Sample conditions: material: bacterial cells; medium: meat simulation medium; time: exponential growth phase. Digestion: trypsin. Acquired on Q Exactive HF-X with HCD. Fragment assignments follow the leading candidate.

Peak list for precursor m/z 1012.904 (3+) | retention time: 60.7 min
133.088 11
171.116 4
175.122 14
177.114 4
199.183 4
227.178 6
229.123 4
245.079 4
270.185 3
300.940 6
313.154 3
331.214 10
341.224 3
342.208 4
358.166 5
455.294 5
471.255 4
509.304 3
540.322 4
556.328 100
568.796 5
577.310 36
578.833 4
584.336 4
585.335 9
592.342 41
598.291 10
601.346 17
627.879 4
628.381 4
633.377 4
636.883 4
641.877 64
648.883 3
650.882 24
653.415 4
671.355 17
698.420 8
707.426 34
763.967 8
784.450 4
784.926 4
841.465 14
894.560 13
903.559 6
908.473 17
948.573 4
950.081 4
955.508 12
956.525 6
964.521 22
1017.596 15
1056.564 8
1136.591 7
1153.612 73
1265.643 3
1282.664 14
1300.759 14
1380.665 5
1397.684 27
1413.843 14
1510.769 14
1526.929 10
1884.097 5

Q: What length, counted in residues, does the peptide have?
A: 29 residues.

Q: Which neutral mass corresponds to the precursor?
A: 3035.690 Da, where the mass equals 3 times (m/z − 1.00728).

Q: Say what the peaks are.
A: b2 171.116, y1 175.122, internal IL-CO 199.183, internal IL 227.178, internal LD 229.123, internal DE 245.079, b3 270.185, internal PTN 313.154, y3 331.214, b4 341.224, internal ILD 342.208, internal LDE 358.166, internal LILD 455.294, internal ILDE 471.255, b10^2 509.304, b6 540.322, y5 556.328, y11-NH3^2 568.796, y11^2 577.310, b12-H2O^2 592.342, internal PTNGLD 598.291, b12^2 601.346, b13-H2O^2 641.877, b13^2 650.882, y6 671.355, b14-H2O^2 698.420, b14^2 707.426, b15^2 763.967, y7 784.450, y8 841.465, b9 903.559, y9 955.508, b10 1017.596, y10 1056.564, y11-NH3 1136.591, y11 1153.612, y12 1282.664, b13 1300.759, y13-NH3 1380.665, y13 1397.684, b14 1413.843, y14 1510.769, b15 1526.929, b18 1884.097

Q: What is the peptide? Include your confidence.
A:
1. LGVAQAILHNPSVLILDEPTNGLDPQGVR, almost certain